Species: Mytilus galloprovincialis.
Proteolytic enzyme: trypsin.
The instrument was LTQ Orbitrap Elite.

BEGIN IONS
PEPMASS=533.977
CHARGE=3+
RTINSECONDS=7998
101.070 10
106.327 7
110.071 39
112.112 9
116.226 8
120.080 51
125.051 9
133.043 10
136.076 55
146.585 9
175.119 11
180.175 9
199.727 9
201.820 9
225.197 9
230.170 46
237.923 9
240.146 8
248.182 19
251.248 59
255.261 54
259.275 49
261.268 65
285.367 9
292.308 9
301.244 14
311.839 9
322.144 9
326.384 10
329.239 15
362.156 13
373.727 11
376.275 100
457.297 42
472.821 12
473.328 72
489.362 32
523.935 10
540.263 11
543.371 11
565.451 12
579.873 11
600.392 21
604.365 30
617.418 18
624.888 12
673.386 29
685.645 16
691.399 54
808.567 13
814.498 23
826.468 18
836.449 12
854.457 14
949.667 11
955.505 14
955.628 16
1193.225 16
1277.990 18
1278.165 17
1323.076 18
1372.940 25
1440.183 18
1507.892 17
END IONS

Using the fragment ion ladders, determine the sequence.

The precursor ion at m/z 533.977 carries charge 3+, so its neutral mass is 1598.909 Da.

Series: y; read from: C-terminus; start: water plus a proton (19.018):
y1 376.275: +357.257 = K(+229.16)
y2 489.362: +113.087 = L/I
y3 617.418: +128.056 = Q
MH+ exceeds the last y ion by 982.50, corresponding to a stretch of undetermined residues

b ions, from the N-terminus, starting at a proton (1.007):
b1 329.239: +328.232 = V with the terminal +229.16
b2 457.297: +128.058 = Q
b3 604.365: +147.068 = F
b4 691.399: +87.034 = S
b5 854.457: +163.058 = Y

The complement of y 617.418 lies 129.05 from b 854.457: E

(tmt)-VQFSYEQLK(tmt), calculated mass 1598.907 Da, is the peptide that was matched. The ladders do not distinguish L from I.

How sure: 0.99
Peak assignments: 376.275 = y1; 136.076 = imm. Y; 691.399 = b4; 120.080 = imm. F; 230.170 = tag ion; 457.297 = b2; 489.362 = y2; 604.365 = b3; 673.386 = b4-H2O; 600.392 = y3-NH3; 617.418 = y3; 826.468 = a5; 329.239 = b1; 301.244 = a1; 854.457 = b5; 836.449 = b5-H2O; 101.070 = imm. Q